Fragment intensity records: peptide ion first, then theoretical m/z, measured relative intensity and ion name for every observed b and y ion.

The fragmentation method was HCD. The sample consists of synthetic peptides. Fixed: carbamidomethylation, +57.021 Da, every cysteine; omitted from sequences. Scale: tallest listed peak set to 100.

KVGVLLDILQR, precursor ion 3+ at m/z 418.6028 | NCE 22
152.092	1	y2++
175.119	6	y1
208.634	9	y3++
228.171	2	b2
249.176	1	b5++
265.176	12	y4++
285.192	1	b3
303.178	42	y2
305.718	4	b6++
322.690	4	y5++
363.231	5	b7++
379.232	5	y6++
384.261	18	b4
416.262	100	y3
419.773	1	b8++
435.774	1	y7++
476.315	1	b9++
497.345	76	b5
529.346	31	y4
540.345	1	b10++
610.429	12	b6
644.373	56	y5
725.456	45	b7
757.457	5	y6
838.540	10	b8
870.541	1	y7
951.624	1	b9

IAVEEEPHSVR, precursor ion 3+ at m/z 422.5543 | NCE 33
175.119	38	y1
185.128	41	b2
249.643	10	y4++
274.187	6	y2
298.169	44	y5++
361.219	25	y3
362.690	5	y6++
427.212	10	y7++
453.222	2	b8++
491.733	25	y8++
498.278	18	y4
541.267	20	y9++
546.272	3	b10++
576.786	13	y10++
595.331	100	y5
724.374	22	y6
853.416	37	y7
982.459	34	y8

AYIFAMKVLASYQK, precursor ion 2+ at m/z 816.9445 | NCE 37
147.113	30	y1
235.108	100	b2
275.171	13	y2
348.192	47	b3
438.235	12	y3
495.260	14	b4
525.267	23	y4
566.297	7	b5
596.304	26	y5
643.352	6	y11++
709.388	39	y6
808.456	30	y7
924.501	8	b8
936.551	8	y8
1067.592	17	y9
1138.629	20	y10
1285.697	15	y11

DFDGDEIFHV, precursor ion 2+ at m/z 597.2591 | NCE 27
118.086	1	y1
255.145	23	y2
263.103	45	b2
378.130	16	b3
402.214	20	y3
435.151	2	b4
466.211	2	y8++
515.298	11	y4
539.746	4	y9++
550.178	3	b5
644.340	11	y5
679.221	2	b6
759.367	9	y6
792.305	1	b7
816.389	44	y7
931.416	100	y8

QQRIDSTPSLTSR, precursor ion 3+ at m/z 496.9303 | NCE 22
175.119	1	y1
238.645	1	y4++
257.124	1	b2
262.151	2	y2
263.658	1	b4++
321.172	3	b5++
330.687	100	y6++
363.199	9	y3
364.688	4	b6++
381.211	4	y7++
415.212	19	b7++
463.738	1	b8++
476.283	7	y4
507.254	2	b9++
526.310	1	b4
563.315	14	y5
616.833	3	y11++
641.337	2	b5
660.367	66	y6
680.863	2	y12++
728.369	4	b6
761.415	1	y7
829.416	30	b7
848.447	2	y8
963.474	1	y9